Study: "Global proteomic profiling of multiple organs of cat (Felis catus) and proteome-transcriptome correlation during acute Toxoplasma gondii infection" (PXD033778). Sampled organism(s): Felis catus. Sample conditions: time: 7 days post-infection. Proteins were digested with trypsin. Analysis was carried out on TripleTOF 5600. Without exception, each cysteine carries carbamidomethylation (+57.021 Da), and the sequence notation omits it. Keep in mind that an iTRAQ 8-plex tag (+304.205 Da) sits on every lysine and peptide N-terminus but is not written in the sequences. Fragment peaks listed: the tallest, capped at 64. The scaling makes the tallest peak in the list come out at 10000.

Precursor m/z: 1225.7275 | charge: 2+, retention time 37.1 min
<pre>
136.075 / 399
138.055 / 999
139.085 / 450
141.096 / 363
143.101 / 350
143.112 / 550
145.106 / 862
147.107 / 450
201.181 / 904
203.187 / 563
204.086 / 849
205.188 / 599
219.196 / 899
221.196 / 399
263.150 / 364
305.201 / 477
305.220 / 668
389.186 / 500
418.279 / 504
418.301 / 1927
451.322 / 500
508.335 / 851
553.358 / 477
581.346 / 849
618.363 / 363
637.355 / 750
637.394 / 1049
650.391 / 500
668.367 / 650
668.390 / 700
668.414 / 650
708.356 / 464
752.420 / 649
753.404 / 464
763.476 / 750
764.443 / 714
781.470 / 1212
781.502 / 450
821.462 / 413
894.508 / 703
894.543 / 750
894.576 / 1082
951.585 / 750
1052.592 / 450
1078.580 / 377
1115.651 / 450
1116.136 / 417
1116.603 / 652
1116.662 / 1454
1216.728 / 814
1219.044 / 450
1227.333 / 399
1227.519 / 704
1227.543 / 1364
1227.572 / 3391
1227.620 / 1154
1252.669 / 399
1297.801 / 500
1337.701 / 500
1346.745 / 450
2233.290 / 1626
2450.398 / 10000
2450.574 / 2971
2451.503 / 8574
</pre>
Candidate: LYSILGTTLKDEGK
Confidence in the match: very strong
Other contenders: n/a
Chemical formula: C90[13C]21H188N25[15N]3O32
Calculated mass: 2449.4560 Da
Precursor mass error: -6.3 ppm
Intensity explained: 18%
Cleavages seen: 10 of 13
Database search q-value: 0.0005
From protein: WD repeat domain 1 (WDR1, A0ABI7ZXA9)
Position in protein: 471-484
Observed mass: 2449.440 Da
Stretches of unproven order: Y2-S3, L9-K10
Ion assignments:
b1 418.301
b4 781.470
b5 894.576
y3 637.394
y2 508.335
precursor-H2O++ 1216.728
b4-H2O 763.476
b6 951.585
b3 668.390
y4 752.420
y1 451.322
b3-H2O 650.391
y6 1297.801
a2 553.358
immonium Y 136.075